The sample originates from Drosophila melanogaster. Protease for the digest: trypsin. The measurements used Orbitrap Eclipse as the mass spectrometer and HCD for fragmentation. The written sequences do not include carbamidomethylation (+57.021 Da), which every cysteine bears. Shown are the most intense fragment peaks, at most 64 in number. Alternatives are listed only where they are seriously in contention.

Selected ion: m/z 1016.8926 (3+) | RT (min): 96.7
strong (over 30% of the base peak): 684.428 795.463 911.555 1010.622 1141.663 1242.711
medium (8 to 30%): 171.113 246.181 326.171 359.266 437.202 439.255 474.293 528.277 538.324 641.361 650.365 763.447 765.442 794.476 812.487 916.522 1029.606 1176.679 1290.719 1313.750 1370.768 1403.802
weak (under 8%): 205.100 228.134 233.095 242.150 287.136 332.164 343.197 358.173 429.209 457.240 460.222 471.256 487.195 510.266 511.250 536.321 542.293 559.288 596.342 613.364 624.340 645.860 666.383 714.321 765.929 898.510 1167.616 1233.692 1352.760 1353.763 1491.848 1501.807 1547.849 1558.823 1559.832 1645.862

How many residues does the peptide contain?
The peptide is 30 residues long.

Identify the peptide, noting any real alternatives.
  AVATNAIKFLFGGLSGMGATMVVQPLDLVK	very strong, 99%

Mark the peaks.
246.18: y2
359.27: y3
474.29: y4
684.43: y6
812.49: y7
911.56: y8
1010.62: y9
1141.66: y10
1242.71: y11
1313.75: y12
1370.77: y13
1501.81: y14
1558.82: y15
1645.86: y16
171.11: b2
242.15: b3
343.20: b4
457.24: b5
528.28: b6
641.36: b7
916.52: b9
1029.61: b10
1176.68: b11
1233.69: b12
1290.72: b13
645.86: b13^2
1403.80: b14
1547.85: b16
794.48: y7-H2O
795.46: y7-NH3
1352.76: y13-H2O
510.27: b6-H2O
511.25: b6-NH3
624.34: b7-NH3
898.51: b9-H2O
613.36: a7
205.10: int TM-CO
228.13: int VQ
233.10: int TM
287.14: int ATN
326.17: int PLD
332.16: int TMV
358.17: int ATNA
439.26: int PLDL
536.32: int KFLF
538.32: int PLDLV
1353.76: y13-H2O+i
1559.83: y15+i

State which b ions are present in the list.
b2, b3, b4, b5, b6, b7, b9, b10, b11, b12, b13, b14 and b16.